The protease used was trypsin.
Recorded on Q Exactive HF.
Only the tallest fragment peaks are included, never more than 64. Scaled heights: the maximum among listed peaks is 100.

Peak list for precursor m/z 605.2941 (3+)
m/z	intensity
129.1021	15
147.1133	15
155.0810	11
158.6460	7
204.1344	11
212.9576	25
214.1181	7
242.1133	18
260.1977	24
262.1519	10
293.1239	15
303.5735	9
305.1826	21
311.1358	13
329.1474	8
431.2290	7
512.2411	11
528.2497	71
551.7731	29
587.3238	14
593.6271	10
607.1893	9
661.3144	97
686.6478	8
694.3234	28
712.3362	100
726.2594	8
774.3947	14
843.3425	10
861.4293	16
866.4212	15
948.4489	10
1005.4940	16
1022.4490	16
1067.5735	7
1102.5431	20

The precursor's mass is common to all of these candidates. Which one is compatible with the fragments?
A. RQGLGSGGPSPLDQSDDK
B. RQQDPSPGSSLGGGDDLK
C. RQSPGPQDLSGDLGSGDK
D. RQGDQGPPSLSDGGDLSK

B
Per candidate, the matched b and y ions number 1 for A, 12 for B, 3 for C and 1 for D.

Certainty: 0.99
Peaks accounted for: 147.11 (y1), 260.20 (y2), 661.31 (y7), 774.39 (y8), 861.43 (y9), 948.45 (y10), 1005.49 (y11), 1102.54 (y12), 551.77 (y12²⁺), 528.25 (b4), 712.34 (b6), 866.42 (b8), 129.10 (y1-H2O), 694.32 (b6-H2O), 1022.45 (b10-H2O), 155.08 (internal-PG), 242.11 (internal-SPG), 329.15 (internal-SPGS)